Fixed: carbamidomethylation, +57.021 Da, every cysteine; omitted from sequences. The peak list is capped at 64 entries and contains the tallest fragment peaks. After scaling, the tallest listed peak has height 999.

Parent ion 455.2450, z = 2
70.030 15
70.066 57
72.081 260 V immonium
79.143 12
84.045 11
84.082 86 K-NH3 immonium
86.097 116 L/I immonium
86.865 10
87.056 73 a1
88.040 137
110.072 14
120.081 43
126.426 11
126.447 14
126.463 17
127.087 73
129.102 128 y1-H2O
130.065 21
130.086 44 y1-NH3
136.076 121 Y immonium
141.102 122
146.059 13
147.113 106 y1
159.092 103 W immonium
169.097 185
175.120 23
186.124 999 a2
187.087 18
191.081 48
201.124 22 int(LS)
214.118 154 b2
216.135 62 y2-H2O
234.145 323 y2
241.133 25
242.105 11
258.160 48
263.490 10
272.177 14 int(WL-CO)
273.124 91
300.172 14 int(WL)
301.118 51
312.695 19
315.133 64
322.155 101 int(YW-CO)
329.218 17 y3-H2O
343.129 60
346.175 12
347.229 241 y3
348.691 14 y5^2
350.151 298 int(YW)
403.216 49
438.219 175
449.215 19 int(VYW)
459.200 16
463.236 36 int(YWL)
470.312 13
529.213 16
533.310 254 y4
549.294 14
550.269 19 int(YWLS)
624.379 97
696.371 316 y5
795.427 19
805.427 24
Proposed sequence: NVYWLSK, 99%
Modifications: none | Monoisotopic mass: 908.4756 Da | Mass error: -0.2 ppm | Share of listed intensity explained: 70% | Bond coverage: 5 of 6 | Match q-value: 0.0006 | Protein's organism: Sordaria macrospora | Neutral mass: 908.475 Da | Residues whose order the peaks leave open: N1-V2

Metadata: Source organism: Sordaria macrospora. Sample details: strain: R19027 (wild type); genotype: wild type; genome: PRJNA391581; material: mycelium; time: 7 days; medium: BMM liquid medium; method: trypsin digestion, pH 8. Digestion protease: trypsin.